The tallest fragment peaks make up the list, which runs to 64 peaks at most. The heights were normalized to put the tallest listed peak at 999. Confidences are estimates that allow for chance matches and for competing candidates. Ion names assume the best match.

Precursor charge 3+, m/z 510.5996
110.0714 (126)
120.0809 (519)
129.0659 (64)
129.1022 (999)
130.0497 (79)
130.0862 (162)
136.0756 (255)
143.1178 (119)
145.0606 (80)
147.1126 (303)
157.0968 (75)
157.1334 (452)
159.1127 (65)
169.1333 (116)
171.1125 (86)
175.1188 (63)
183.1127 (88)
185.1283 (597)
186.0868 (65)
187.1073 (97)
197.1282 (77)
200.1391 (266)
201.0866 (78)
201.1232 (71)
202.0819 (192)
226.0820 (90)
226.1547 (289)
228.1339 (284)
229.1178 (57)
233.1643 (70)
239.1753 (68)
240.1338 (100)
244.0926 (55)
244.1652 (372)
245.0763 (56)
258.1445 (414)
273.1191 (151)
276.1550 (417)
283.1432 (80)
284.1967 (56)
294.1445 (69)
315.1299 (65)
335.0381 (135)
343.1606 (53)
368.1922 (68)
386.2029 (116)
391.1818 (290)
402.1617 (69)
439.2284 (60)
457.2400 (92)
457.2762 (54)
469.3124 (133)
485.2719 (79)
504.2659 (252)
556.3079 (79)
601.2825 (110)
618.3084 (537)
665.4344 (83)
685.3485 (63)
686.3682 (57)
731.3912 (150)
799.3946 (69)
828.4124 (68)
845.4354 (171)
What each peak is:
| m/z | ion |
|---|---|
| 129.0659 | int. GA |
| 129.1022 | y1-H2O |
| 130.0862 | y1-NH3 |
| 143.1178 | int. AV-CO |
| 145.0606 | int. SG |
| 147.1126 | y1 |
| 157.1334 | a2 |
| 159.1127 | int. VS-CO |
| 171.1125 | int. AV |
| 185.1283 | b2 |
| 186.0868 | int. GGA |
| 187.1073 | int. VS |
| 200.1391 | int. NI-CO |
| 201.0866 | int. AE |
| 201.1232 | int. LD-CO |
| 202.0819 | int. SGG |
| 226.0820 | int. EN-H2O |
| 228.1339 | int. NI |
| 229.1178 | int. LD |
| 244.0926 | int. EN |
| 245.0763 | int. DE |
| 258.1445 | y2-H2O |
| 273.1191 | int. SGGA |
| 276.1550 | y2 |
| 284.1967 | b3 |
| 315.1299 | int. AEN |
| 343.1606 | int. NLD |
| 391.1818 | y3 |
| 457.2762 | a6 |
| 485.2719 | b6 |
| 504.2659 | y4 |
| 556.3079 | b7 |
| 601.2825 | y5-NH3 |
| 618.3084 | y5 |
| 685.3485 | b8 |
| 731.3912 | y6 |
| 799.3946 | b9 |
| 828.4124 | y7-NH3 |
| 845.4354 | y7 |
Peptide call: LAVSGGAENINLDEK
Est. probability: 99%
Other candidates: none
Modifications: none; Chemical formula: C64H108N18O25; Calculated mass: 1528.7733 Da; Precursor error: +2.4 ppm; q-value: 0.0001; Neutral mass: 1528.777 Da

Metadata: Origin (species): Roseburia intestinalis L1-82. The sample: strain: L1-82; genome: PRJNA30005; medium: YCFA with 0.5% glucose; time: mid-exponential phase. Digestion: trypsin. Data were collected with HCD fragmentation on Q Exactive.